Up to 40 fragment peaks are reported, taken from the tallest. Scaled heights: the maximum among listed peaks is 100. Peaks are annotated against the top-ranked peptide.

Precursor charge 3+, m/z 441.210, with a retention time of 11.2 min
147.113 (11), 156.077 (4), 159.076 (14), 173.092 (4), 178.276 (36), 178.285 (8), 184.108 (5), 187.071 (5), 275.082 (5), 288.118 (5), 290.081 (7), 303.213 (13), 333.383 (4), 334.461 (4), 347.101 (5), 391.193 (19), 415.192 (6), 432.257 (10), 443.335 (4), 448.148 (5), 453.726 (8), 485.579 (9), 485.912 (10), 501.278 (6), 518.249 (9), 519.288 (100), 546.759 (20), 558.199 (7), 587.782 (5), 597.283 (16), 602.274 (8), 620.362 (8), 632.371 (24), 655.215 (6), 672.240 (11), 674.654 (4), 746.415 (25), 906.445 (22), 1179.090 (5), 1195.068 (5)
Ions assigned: 147.113 [y1], 303.213 [y2], 432.257 [y3], 519.288 [y4], 632.371 [y5], 746.415 [y6], 906.445 [y7], 453.726 [y7 2+], 518.249 [y8 2+], 546.759 [y9 2+], 597.283 [y10 2+], 501.278 [y4-H2O], 558.199 [b6-H2O], 672.240 [b7-H2O], 159.076 [int. TG], 173.092 [int. AT], 187.071 [int. GE], 275.082 [int. C[Carbamidomethyl]N], 288.118 [int. TGE], 290.081 [int. EC[Carbamidomethyl]], 347.101 [int. GEC[Carbamidomethyl]], 448.148 [int. TGEC[Carbamidomethyl]]
Plausible peptides:
1. GATGEC[Carbamidomethyl]NISERK (99%)
Theoretical neutral mass: 1320.6092 Da; Matched intensity: 69%; Precursor neutral mass: 1320.608 Da

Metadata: Organisms in this study: Homo sapiens and Mus musculus. Experimental condition: genotype: JMJD5 catalytically dead mutant. Digestion: trypsin. Fragment spectra were generated by HCD and measured on Orbitrap Fusion Lumos.